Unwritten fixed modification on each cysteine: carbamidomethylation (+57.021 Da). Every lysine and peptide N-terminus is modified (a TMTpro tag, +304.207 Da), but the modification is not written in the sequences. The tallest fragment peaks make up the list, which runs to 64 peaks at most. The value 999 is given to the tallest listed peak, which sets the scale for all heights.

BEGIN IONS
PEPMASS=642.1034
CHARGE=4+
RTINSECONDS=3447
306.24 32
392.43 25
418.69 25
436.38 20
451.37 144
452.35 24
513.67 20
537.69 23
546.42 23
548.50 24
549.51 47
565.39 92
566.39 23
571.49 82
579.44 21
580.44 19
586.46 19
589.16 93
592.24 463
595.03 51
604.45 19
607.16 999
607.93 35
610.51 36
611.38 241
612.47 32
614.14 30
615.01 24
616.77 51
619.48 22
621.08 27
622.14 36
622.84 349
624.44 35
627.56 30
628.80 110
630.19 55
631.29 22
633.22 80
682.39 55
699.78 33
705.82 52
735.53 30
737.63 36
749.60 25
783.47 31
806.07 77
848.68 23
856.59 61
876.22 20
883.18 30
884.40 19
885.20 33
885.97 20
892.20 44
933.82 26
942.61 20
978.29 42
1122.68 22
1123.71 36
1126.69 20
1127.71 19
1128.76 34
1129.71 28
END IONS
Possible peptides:
#1 ETHSVDRLPSALTATACK (high, 99%)
Modified residues: only the fixed ones; Formula: C97[13C]14H187N27[15N]4O35S; Calculated mass: 2564.3878 Da; Precursor error: -1.3 ppm; Intensity explained: 34%; Bonds covered: 8 of 17; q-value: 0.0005; Protein match: La-related protein 4B (LARP4B, Q92615); Protein positions: 617-634; Neutral mass: 2564.384 Da; Order not shown by the fragments: E1-R7, L8-A11
Marked peaks:
m/z 451.37: y1+
m/z 452.35: y1+ isotope
m/z 565.39: b7++
m/z 571.49: b13+++
m/z 589.16: b14-H2O+++
m/z 611.38: y2+
m/z 612.47: y2+ isotope
m/z 622.84: b15-H2O+++
m/z 628.80: b15+++
m/z 682.39: y3+
m/z 749.60: b11++
m/z 783.47: y4+
m/z 806.07: b12++
m/z 856.59: b13++
m/z 892.20: b14++
m/z 942.61: b15++

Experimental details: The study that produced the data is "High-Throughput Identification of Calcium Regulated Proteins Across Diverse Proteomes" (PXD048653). The sample derives from Homo sapiens. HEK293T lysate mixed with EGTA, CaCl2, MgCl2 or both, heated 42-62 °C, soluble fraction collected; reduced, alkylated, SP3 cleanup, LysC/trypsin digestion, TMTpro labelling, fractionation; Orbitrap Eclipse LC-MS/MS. Experimental condition: strain: HEK293T; material: cell lysate, soluble fraction after heating; treatment: thermal gradient 42-62 °C (PISA); fraction: 3. Digestion: trypsin. Note that the data were acquired on Orbitrap Eclipse with CID fragmentation. Expect fragment mass errors of up to 0.5 m/z.